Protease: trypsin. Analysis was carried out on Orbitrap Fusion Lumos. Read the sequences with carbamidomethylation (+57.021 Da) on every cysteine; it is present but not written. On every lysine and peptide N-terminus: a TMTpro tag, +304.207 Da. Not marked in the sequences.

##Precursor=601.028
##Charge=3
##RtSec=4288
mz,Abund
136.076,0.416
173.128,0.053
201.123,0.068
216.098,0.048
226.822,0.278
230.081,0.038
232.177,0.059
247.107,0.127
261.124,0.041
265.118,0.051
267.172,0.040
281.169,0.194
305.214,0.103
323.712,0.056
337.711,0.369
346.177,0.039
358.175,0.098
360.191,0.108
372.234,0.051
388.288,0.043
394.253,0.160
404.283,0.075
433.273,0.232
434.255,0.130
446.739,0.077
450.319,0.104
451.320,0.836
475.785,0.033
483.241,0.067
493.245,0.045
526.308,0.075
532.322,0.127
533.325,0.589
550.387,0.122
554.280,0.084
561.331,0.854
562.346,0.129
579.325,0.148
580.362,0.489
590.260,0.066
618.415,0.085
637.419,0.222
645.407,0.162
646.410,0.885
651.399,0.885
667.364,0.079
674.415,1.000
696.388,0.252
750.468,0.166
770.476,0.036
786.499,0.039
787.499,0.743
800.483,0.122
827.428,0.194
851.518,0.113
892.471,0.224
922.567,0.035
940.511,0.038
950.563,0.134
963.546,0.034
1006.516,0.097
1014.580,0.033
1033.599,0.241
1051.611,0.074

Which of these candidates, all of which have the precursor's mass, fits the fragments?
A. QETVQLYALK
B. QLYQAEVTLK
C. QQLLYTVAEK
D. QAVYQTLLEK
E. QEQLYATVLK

(C)
Matched b and y ion counts: 2 for A, 2 for B, 12 for C, 3 for D and 2 for E.

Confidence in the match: confident
Fragment ions: y1 = 451.320, y2 = 580.362, y3 = 651.399, y4 = 750.468, y5 = 851.518, y6 = 1014.580, b1 = 433.273, b2 = 561.331, b3 = 674.415, b4 = 787.499, b5 = 950.563, b6 = 1051.611, y2-H2O = 562.346, b4-NH3 = 770.476, b6-H2O = 1033.599, a5 = 922.567, int. TV-CO = 173.128, int. TV = 201.123, int. YT-H2O = 247.107, int. YT = 265.118, imm. Y = 136.076, whole tag = 305.214
Probable co-eluting peptide: VEYMLQSQINPQLAGHGGR/4 at m/z 601.32, with y5 = 483.241, b2 = 533.325, y6 = 554.280, y7 = 667.364, b3 = 696.388, b4 = 827.428, y9 = 892.471, b5 = 940.511, y10 = 1006.516